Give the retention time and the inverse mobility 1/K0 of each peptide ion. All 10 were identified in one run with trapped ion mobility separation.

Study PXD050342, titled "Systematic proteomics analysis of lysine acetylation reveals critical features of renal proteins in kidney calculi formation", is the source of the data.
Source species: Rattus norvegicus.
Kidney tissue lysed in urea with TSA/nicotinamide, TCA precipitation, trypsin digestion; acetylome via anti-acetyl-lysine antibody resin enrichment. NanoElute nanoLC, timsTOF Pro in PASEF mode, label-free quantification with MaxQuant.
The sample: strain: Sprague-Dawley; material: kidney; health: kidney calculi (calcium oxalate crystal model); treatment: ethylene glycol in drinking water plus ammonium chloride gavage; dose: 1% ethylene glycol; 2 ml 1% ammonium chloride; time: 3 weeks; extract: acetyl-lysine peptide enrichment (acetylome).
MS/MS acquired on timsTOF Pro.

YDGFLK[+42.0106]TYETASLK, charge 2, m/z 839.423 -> 1/K0 1.118, RT 42.9 min
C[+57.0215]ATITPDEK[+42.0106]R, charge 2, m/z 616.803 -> 1/K0 0.931, RT 13.1 min
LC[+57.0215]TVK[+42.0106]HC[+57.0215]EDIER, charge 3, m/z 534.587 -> 1/K0 0.833, RT 13.7 min
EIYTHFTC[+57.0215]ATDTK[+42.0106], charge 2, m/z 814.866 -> 1/K0 1.066, RT 27.9 min
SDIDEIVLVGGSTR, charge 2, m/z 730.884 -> 1/K0 0.997, RT 40.5 min
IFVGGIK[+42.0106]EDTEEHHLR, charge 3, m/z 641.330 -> 1/K0 0.920, RT 26.9 min
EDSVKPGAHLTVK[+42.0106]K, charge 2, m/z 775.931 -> 1/K0 1.060, RT 11.7 min
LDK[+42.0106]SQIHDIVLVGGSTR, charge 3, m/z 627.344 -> 1/K0 0.888, RT 39.5 min
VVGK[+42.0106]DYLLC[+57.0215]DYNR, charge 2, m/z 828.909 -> 1/K0 1.083, RT 38.4 min
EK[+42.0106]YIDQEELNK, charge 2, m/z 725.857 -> 1/K0 1.006, RT 21.7 min